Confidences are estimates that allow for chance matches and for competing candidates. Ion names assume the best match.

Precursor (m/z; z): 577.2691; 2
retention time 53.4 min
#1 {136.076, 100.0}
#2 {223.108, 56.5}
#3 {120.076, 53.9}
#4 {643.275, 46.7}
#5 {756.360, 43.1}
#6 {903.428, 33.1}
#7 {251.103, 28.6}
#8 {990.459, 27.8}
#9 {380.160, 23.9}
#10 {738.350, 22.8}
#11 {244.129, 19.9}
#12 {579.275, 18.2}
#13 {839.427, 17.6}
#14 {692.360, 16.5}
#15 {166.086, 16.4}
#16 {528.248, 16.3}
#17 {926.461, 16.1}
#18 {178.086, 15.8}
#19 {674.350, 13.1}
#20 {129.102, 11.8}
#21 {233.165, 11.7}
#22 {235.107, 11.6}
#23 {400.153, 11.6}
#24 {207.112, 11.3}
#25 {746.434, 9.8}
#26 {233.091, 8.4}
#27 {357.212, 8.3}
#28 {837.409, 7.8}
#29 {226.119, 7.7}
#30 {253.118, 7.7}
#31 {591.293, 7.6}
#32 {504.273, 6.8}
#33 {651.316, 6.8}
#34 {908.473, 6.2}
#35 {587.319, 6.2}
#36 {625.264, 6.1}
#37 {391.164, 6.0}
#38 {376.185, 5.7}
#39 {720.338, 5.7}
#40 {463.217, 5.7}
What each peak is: 166.086 -> y1 +F, 253.118 -> y2 +S, 400.153 -> y3 +M[Oxidation], 528.248 -> y4 +K, 643.275 -> y5 +D, 756.360 -> y6 +L, 903.428 -> y7 +F, 990.459 -> y8 +S, 251.103 -> b2 +YS, 235.107 -> y2-H2O, 579.275 -> y5-CH4SO, 625.264 -> y5-H2O, 692.360 -> y6-CH4SO, 738.350 -> y6-H2O, 839.427 -> y7-CH4SO, 926.461 -> y8-CH4SO, 233.091 -> b2-H2O, 380.160 -> b3-H2O, 837.409 -> b7-CH4SO, 223.108 -> a2, 244.129 -> internal-DK, 357.212 -> internal-LDK, 376.185 -> internal-FLD, 391.164 -> internal-DKM[Oxidation], 463.217 -> internal-SFLD, 136.076 -> immonium Y
Top candidate: YSFLDKM[Oxidation]SF
ID confidence: 99%
Alternative assignments: nothing close
Mods: oxidation on M7
Precursor error: +6.5 ppm
Intensity explained: 77%
Backbone bonds with an ion: 8 of 8
Source protein: Nucleoporin NUP188 (NUP188, Q5SRE5)
Residues: 465-473
Taxon: Homo sapiens
Measured neutral mass: 1152.524 Da
Order taken from the database: none

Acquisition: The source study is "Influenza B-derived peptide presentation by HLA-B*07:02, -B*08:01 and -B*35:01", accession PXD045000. Derived from Homo sapiens. Conditions of this sample: strain: C1R.B*35:01; material: B-lymphoblastoid cells; genotype: transfected with HLA-B*35:01; treatment: uninfected; extract: HLA class I peptides immunopurified with W6/32 antibody; fraction: pool 4. Peptides analyzed as is, no protease digest. Instrument used: Q Exactive.